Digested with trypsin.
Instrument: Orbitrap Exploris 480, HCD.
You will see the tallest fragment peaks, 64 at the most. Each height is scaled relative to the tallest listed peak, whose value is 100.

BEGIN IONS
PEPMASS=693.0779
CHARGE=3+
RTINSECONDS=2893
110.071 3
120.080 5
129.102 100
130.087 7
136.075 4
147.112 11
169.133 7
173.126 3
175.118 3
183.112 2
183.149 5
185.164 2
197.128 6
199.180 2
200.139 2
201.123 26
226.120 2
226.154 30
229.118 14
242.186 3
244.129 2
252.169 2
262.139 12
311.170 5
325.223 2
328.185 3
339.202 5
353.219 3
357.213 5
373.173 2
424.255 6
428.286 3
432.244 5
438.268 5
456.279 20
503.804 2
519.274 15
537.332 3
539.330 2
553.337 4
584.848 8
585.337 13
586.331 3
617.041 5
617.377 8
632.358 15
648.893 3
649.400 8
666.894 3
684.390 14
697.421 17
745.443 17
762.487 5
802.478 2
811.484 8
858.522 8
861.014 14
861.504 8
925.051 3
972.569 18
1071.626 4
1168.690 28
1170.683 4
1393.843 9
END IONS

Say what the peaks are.
147.112 = y(1)+, 262.139 = y(2)+, 432.244 = y(4)+, 519.274 = y(5)+, 632.358 = y(6)+, 745.443 = y(7)+, 858.522 = y(8)+, 972.569 = y(9)+, 1071.626 = y(10)+, 1168.690 = y(11)+, 584.848 = y(11)++, 648.893 = y(12)++, 1393.843 = y(13)+, 697.421 = y(13)++, 811.484 = y(15)++, 861.014 = y(16)++, 925.051 = y(17)++, 617.041 = y(17)+++, 229.118 = b(2)+, 357.213 = b(3)+, 456.279 = b(4)+, 684.390 = b(6)+, 503.804 = b(9)++, 553.337 = b(10)++, 666.894 = b(12)++, 129.102 = y(1)-H2O+, 130.087 = y(1)-NH3+, 244.129 = y(2)-H2O+, 802.478 = y(15)-H2O++, 339.202 = b(3)-H2O+, 438.268 = b(4)-H2O+, 201.123 = a(2)+, 428.286 = a(4)+, 169.133 = internal VP-CO, 197.128 = internal VP, 226.154 = internal PK, 242.186 = internal LK, 311.170 = internal PVN, 325.223 = internal VPK, 328.185 = internal VEV, 373.173 = internal SGID, 424.255 = internal PVNI, 649.400 = internal PKPVNI, 617.377 = y(17)+++ iso1

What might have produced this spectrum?
* DLKVEVPKPVNIIISGIDK | 99%